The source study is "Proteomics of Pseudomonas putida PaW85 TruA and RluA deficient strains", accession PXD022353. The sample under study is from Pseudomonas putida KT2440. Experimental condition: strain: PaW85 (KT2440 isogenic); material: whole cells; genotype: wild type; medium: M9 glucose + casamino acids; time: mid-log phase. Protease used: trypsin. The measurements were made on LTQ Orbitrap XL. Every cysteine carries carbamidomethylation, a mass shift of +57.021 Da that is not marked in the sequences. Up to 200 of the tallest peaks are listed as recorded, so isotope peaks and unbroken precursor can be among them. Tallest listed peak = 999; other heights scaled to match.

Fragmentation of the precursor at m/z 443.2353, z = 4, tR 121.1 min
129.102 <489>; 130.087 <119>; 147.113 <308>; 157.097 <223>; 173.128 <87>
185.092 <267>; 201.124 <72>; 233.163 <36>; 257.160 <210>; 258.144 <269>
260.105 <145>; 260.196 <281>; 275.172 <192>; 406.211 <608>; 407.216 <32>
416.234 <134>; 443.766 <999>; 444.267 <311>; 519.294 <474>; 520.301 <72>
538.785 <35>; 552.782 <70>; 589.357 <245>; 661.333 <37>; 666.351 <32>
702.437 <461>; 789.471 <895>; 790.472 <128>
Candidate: KGMVNNKFNAFIMQK
Match probability: 0.99
Molecular formula: C79H128N22O20S2 | Calculated mass: 1768.9117 Da | Mass error: +0.2 ppm | Intensity explained: 42% | Cleavages seen: 7 of 14 | Order taken from the database: K1-V4, N5-K7, F8-A10
What each peak is: y3 at 406.211, y1-H2O at 129.102, y4 at 519.294, y1 at 147.113, b7+++ at 258.144, y2-H2O at 257.160, y2 at 275.172, b4 at 416.234, y1-NH3 at 130.087, y4 isotope at 520.301, b10++ at 552.782, y3 isotope at 407.216, y5 at 666.351